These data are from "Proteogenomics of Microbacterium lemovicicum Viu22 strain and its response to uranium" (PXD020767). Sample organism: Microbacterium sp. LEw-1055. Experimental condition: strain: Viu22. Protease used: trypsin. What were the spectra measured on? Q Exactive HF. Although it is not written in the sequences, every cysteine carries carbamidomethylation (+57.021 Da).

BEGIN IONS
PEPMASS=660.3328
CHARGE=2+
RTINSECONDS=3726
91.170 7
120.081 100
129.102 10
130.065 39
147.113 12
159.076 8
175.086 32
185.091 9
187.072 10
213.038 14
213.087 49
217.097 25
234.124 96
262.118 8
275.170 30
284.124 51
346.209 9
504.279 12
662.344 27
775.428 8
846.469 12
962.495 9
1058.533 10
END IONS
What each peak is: y1 at 147.113, y3 at 275.170, y4 at 346.209, y6 at 504.279, y8 at 662.344, y9 at 775.428, y10 at 846.469, y12 at 1058.533, b2 at 262.118, y1-H2O at 129.102, a2 at 234.124, internal SA at 159.076, internal PD-CO at 185.091, internal DA at 187.072, internal PD at 213.087, internal PDA at 284.124, Imm-F at 120.081
Match: NFPDALSASAAAGK [99%]
Formula: C57H90N16O20 | Matched intensity: 79% | Cleavages seen: 8 of 13 | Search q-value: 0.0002 | Measured neutral mass: 1318.651 Da | Order not fixed by the main ion series: N1-F2, P3-D4, S7-A8, S9-A10, A12-G13